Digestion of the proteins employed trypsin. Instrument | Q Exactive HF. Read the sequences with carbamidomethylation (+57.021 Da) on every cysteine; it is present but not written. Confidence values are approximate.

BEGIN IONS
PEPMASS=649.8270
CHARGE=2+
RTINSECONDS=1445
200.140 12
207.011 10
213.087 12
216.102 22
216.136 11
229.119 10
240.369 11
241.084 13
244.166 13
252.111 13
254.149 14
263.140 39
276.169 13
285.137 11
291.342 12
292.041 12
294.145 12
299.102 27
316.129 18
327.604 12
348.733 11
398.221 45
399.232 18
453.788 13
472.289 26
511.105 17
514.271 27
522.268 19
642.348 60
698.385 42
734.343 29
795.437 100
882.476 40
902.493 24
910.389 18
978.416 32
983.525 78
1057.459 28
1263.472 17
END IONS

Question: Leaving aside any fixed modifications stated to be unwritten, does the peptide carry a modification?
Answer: No reportable modification.

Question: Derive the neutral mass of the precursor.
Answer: From (m/z − 1.00728) × 2 we get 1297.639 Da.

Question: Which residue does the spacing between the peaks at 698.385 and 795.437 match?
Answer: The observed gap, 97.052, agrees with the residue mass of proline (P), 97.053.

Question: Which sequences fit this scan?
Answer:
1. WETSPPEPVTR | 0.99

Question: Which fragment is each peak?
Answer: {"276.169": "y2", "316.129": "b2", "398.221": "y7 2+", "472.289": "y4", "698.385": "y6", "795.437": "y7", "882.476": "y8", "983.525": "y9"}

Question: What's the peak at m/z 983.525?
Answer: Peak m/z 983.525 -> y9: the last 9 residues (TSPPEPVTR), charge 1+.